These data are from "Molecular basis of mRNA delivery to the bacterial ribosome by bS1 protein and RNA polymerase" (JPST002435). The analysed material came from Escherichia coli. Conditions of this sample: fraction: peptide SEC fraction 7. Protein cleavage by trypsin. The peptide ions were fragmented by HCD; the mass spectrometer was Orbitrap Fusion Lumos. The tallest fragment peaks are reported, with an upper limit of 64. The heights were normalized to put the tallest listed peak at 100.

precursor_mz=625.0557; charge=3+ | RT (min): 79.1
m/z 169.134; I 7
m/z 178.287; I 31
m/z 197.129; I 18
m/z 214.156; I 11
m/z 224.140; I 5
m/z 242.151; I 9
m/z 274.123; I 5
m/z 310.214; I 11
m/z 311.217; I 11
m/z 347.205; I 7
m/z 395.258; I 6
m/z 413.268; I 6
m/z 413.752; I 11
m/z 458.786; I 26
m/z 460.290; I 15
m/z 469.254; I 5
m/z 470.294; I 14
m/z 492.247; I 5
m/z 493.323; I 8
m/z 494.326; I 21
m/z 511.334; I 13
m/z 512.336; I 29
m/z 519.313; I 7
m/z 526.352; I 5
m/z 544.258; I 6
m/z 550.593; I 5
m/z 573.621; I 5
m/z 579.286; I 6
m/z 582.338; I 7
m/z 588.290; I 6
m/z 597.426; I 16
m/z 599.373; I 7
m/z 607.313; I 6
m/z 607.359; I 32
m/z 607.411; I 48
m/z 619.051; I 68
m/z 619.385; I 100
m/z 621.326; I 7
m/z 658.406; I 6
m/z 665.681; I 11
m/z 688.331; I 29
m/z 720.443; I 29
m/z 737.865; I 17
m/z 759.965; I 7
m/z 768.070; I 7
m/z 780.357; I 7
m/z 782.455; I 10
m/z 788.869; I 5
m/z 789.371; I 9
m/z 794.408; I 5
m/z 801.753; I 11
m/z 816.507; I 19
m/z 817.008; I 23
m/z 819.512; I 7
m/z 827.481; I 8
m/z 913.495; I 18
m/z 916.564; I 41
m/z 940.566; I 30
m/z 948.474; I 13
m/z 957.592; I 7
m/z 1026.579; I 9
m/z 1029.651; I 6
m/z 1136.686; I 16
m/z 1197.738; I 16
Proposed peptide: QLLALHPALPVLFLTAR
Estimated probability: 99%
PTMs: none; Molecular formula: C90H149N23O20; Monoisotopic mass: 1872.1349 Da; Error: +5.5 ppm; Cleavages seen: 10 of 16; Protein match: Transcriptional regulatory protein CreB (creB, P08368); Residues: 68-84; Protein's organism: Escherichia coli; Neutral mass: 1872.145 Da
Matched peaks:
| m/z | ion |
|---|---|
| 169.13 | internal PV-CO |
| 197.13 | internal PV |
| 214.16 | a2 |
| 224.14 | b2-H2O |
| 242.15 | b2 |
| 310.21 | internal LPV |
| 347.21 | y3 |
| 413.75 | b8-H2O++ |
| 458.79 | y8++ |
| 460.29 | y4 |
| 470.29 | b9-H2O++ |
| 519.31 | b10-NH3++ |
| 599.37 | y11++ |
| 607.36 | y5 |
| 619.05 | precursor-H2O+++ |
| 619.39 | precursor-NH3+++ |
| 658.41 | b6-H2O |
| 720.44 | y6 |
| 759.97 | y14++ |
| 816.51 | y15++ |
| 817.01 | y15++ isotope |
| 819.51 | y7 |
| 827.48 | b8-NH3 |
| 916.56 | y8 |
| 940.57 | b9-NH3 |
| 957.59 | b9 |
| 1029.65 | y9 |
| 1136.69 | b11-NH3 |
| 1197.74 | y11 |